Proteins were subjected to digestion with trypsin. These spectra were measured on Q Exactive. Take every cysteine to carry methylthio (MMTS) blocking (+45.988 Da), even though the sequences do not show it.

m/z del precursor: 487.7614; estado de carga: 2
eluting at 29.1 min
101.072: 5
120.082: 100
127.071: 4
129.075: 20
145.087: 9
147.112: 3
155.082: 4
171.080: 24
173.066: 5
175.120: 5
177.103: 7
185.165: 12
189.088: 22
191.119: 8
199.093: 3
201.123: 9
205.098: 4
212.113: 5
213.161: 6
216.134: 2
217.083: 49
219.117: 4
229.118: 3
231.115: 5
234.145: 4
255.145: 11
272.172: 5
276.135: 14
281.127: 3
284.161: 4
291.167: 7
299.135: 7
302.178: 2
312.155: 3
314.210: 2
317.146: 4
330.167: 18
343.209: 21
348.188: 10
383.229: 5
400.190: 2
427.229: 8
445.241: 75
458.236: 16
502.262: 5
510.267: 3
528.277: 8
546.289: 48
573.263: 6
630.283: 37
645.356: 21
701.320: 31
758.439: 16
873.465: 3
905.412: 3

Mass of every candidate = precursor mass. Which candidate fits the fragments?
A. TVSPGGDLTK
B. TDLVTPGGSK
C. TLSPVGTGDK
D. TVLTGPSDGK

Choice B, TDLVTPGGSK.

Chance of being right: 99%
Peaks accounted for: 147.112 (y1), 155.082 (internal PG), 185.165 (internal LV-CO), 189.088 (a2), 201.123 (internal VT), 213.161 (internal LV), 216.134 (y2-H2O), 217.083 (b2), 229.118 (internal DL), 234.145 (y2), 291.167 (y3), 299.135 (internal PGGS), 312.155 (b3-H2O), 314.210 (internal LVT), 330.167 (b3), 348.188 (y4), 427.229 (y5-H2O), 445.241 (y5), 528.277 (y6-H2O), 546.289 (y6), 645.356 (y7), 758.439 (y8), 873.465 (y9)